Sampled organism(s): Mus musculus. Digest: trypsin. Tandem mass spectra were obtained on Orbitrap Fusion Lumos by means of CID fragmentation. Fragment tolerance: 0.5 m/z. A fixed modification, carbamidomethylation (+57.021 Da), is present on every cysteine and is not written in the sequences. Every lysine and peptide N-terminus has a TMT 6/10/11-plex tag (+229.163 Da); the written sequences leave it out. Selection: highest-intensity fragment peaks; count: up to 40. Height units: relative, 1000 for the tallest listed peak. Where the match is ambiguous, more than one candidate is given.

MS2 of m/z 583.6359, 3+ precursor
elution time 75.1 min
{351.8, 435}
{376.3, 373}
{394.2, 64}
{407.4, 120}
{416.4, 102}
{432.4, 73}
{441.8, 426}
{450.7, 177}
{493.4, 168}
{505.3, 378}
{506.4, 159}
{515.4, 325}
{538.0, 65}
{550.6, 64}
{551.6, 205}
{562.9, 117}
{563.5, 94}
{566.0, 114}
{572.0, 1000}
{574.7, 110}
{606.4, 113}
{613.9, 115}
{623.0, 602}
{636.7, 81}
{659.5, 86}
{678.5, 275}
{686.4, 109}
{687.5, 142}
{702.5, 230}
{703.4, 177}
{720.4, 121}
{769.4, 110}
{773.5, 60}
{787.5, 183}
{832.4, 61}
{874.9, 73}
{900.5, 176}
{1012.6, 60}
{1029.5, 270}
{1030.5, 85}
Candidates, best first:
#1 DDPETLENTEK [0.99]
Monoisotopic mass: 1747.8882 Da; Error: -1.3 ppm; Cleavages seen: 7 of 10; Source protein: ABPA2 (Scgb1b2, O35176); Protein positions: 53-63; Taxon: Mus musculus; Measured neutral mass: 1747.886 Da; Residues whose order the peaks leave open: D1-E4
Marked peaks: y1 (376.3) | b5++ (394.2) | y5-H2O++ (416.4) | a2 (432.4) | b6-H2O++ (441.8) | b6++ (450.7) | y2 (505.3) | y2 iso1 (506.4) | b7++ (515.4) | b8-H2O++ (563.5) | b8++ (572.0) | y3 (606.4) | b9-H2O++ (613.9) | b9++ (623.0) | b10-H2O++ (678.5) | b4 (686.4) | b10++ (687.5) | y4-H2O (702.5) | y4 (720.4) | b5-H2O (769.4) | b5 (787.5) | y5-NH3 (832.4) | b6 (900.5) | b7 (1029.5) | b7 iso1 (1030.5)